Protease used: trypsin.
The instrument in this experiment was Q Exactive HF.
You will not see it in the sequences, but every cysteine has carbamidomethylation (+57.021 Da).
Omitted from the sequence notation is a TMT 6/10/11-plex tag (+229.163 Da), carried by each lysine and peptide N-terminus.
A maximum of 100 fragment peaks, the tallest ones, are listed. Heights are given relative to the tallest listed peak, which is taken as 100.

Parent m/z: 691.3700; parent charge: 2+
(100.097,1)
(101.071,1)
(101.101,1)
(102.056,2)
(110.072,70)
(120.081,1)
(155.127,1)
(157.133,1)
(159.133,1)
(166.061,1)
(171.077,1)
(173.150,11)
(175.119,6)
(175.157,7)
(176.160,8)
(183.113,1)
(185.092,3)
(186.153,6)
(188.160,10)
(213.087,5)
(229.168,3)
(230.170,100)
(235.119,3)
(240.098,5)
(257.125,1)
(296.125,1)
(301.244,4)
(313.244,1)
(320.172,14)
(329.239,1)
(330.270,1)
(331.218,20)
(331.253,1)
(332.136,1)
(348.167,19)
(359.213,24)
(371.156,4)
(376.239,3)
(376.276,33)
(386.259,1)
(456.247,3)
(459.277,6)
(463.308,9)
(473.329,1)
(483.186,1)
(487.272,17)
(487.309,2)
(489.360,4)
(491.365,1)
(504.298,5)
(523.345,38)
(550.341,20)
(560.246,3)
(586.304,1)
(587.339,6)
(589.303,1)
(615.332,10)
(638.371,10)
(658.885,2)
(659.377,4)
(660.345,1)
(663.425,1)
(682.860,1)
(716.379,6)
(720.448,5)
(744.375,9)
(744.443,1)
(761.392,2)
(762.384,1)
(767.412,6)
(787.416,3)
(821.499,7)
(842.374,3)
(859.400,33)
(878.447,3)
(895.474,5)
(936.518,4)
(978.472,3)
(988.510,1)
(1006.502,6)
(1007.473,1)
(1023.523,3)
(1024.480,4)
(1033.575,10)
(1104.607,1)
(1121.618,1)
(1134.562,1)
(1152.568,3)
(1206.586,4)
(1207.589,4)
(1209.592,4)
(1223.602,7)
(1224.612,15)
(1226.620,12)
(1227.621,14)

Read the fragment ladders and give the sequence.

Precursor m/z 691.3700, charge 2+, neutral mass 1380.725 Da.

y ladder from the C-terminus, baseline water + proton = 19.018:
y1 376.276: +357.258 = K(+229.16)
y2 523.345: +147.069 = F
y3 638.371: +115.026 = D
y4 767.412: +129.041 = E
y5 895.474: +128.062 = Q
y6 1023.523: +128.049 = Q
From the final y ion to the full peptide (MH+): 358.21 = E with the terminal +229.16

With a proton (1.007) as the starting point, the b ladder from the N-terminus reads:
b1 359.213: +358.206 = E with the terminal +229.16
b2 487.272: +128.059 = Q
b3 615.332: +128.060 = Q
b4 744.375: +129.043 = E
b5 859.400: +115.025 = D
Delta mass, final b ion to full peptide (MH+ minus water): 504.32 = possibly F + K(+229.16) (order not shown)

The peptide EQQEDFK is the match, with a theoretical mass of 1380.729 Da.

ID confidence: highly likely
Interpreted peaks: 376.276 y1, 523.345 y2, 638.371 y3, 767.412 y4, 895.474 y5, 1023.523 y6, 359.213 b1, 487.272 b2, 615.332 b3, 744.375 b4, 859.400 b5, 878.447 y5-NH3, 1006.502 y6-NH3, 842.374 b5-NH3, 331.218 a1, 459.277 a2, 587.339 a3, 716.379 a4, 682.860 prec-NH3²⁺, 101.071 imm. Q, 102.056 imm. E, 120.081 imm. F, 230.170 whole tag